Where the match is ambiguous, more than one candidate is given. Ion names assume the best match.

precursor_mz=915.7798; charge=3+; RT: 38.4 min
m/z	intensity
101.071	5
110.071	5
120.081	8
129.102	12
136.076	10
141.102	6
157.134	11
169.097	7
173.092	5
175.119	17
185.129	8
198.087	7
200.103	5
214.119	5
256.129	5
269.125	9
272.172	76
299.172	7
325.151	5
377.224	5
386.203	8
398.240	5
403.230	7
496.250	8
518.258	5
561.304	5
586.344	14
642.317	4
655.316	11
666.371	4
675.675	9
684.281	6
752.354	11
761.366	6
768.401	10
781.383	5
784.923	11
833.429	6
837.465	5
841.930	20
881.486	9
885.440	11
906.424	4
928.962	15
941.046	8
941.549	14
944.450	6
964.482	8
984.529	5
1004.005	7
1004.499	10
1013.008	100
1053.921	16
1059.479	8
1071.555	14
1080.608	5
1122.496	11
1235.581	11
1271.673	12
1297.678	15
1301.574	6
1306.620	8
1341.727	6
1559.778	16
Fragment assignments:
175.119 y1 +R
496.250 y4 +SFS
781.383 y7 +DAV
944.450 y8 +Y
1059.479 y9 +D
1301.574 y11 +NQ
185.129 b2 +AL
299.172 b3 +N
398.240 b4 +V
561.304 b5 +Y
906.424 y16-NH3++
157.134 a2
101.071 Imm-Q
120.081 Imm-F
136.076 Imm-Y
Best hit: ALNVYIQDPPYAVNQDYDAVSFSR [very likely, 90%]
Modified residues: none
Mass error: +3.4 ppm
Matched intensity: 16%
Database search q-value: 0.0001
Order not shown by the fragments: A1-L2, I6-V13, N14-Q15, D18-V20, S21-S23
Further peaks fit a co-eluting peptide: ALGYMEKPCEIAQSIPASSPEDFNAKLLHDLDR, 4+, precursor 915.46. Ions: y3 403.230, y4 518.258, y5 655.316, y6 768.401, y7 881.486, b10 1122.496, b11 1235.581, b12 1306.620, y11 1341.727

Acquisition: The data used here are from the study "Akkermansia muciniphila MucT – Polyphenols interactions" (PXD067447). Organism(s): Akkermansia muciniphila ATCC BAA-835. Experimental condition: strain: MucT (ATCC BAA-835); material: cells; medium: basal medium; treatment: vehicle control; time: 21 h. Peptides were produced with trypsin as the protease. MS instrument: Orbitrap Exploris 480 | fragmentation: HCD.